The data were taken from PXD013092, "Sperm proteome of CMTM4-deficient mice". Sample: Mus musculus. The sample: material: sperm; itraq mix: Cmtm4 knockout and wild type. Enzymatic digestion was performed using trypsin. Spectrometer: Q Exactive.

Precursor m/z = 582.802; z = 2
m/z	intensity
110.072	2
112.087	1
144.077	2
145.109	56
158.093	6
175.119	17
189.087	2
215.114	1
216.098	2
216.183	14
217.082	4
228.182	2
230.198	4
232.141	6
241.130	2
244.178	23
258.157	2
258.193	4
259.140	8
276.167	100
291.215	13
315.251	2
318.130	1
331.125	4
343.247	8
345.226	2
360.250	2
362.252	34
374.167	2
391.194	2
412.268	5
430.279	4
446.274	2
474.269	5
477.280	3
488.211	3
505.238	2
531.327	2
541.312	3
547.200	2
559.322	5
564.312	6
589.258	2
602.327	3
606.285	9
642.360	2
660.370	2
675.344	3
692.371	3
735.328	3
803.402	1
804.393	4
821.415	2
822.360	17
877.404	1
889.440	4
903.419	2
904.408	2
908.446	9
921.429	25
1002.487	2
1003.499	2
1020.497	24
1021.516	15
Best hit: (itraq4)-VVSETNDTR
ID confidence: confident
Close rivals: nothing close
Backbone bonds with an ion: 8 of 8
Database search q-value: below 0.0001
Species: Mus musculus
Precursor neutral mass: 1163.589 Da
Order not shown by the fragments: none
Fragment ions: 112.087 (imm(R-NH3)) | 145.109 (cleaved tag) | 158.093 (y1-NH3) | 175.119 (y1) | 189.087 (internal SE-CO) | 216.098 (internal TN) | 216.183 (a1) | 217.082 (internal SE) | 244.178 (b1) | 258.157 (y2-H2O) | 259.140 (y2-NH3) | 276.167 (y2) | 315.251 (a2) | 318.130 (internal SET) | 331.125 (internal TND) | 343.247 (b2) | 374.167 (y3-NH3) | 391.194 (y3) | 412.268 (b3-H2O) | 430.279 (b3) | 488.211 (y4-NH3) | 505.238 (y4) | 531.327 (a4) | 541.312 (b4-H2O) | 559.322 (b4) | 589.258 (y5-NH3) | 606.285 (y5) | 642.360 (b5-H2O) | 660.370 (b5) | 735.328 (y6) | 822.360 (y7) | 889.440 (b7) | 903.419 (y8-H2O) | 904.408 (y8-NH3) | 921.429 (y8)